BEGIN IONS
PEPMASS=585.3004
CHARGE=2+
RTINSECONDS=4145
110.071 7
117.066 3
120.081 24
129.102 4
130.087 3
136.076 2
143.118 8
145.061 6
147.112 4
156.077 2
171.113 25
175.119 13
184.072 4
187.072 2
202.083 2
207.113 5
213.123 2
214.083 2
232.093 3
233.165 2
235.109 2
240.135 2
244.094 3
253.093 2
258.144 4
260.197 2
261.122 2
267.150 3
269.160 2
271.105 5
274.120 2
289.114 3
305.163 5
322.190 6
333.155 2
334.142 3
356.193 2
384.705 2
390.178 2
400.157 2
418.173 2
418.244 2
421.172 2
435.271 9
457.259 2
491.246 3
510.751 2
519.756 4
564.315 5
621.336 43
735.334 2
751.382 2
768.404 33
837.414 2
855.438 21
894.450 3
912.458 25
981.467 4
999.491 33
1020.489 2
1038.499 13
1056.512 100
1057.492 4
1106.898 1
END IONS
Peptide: IGSGSFGEIFR (confidence 0.99)
Calculated monoisotopic mass: 1168.5877 Da
Mass error: -1.2 ppm
Explained intensity: 86%
Measured neutral mass: 1168.586 Da
Interpreted peaks:
1056.512 → y10
621.336 → y5
999.491 → y9
768.404 → y6
912.458 → y8
171.113 → b2
120.081 → imm(F)
855.438 → y7
1038.499 → y10-H2O
175.119 → y1
435.271 → y3
143.118 → a2
145.061 → internal-GS
322.190 → y2
305.163 → y2-NH3
564.315 → y4
207.113 → internal-SF-CO
184.072 → internal-GSG-H2O
519.756 → y10-H2O++
258.144 → b3
232.093 → internal-SGS
491.246 → y9-H2O++
117.066 → internal-GS-CO
289.114 → internal-GSGS
334.142 → internal-FGE
894.450 → y8-H2O
421.172 → internal-SFGE
384.705 → y6++
240.135 → b3-H2O
751.382 → y6-NH3
202.083 → internal-GSG
418.244 → y3-NH3
187.072 → internal-GE
214.083 → internal-SGS-H2O
735.334 → b8
235.109 → internal-SF

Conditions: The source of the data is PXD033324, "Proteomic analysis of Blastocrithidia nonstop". Conditions of this sample: organism: Blastocrithidia nonstop; strain: p57; material: cells; extract: tryptic peptides (FASP). Protease: trypsin. Which instrument and fragmentation? LTQ Orbitrap Elite and HCD.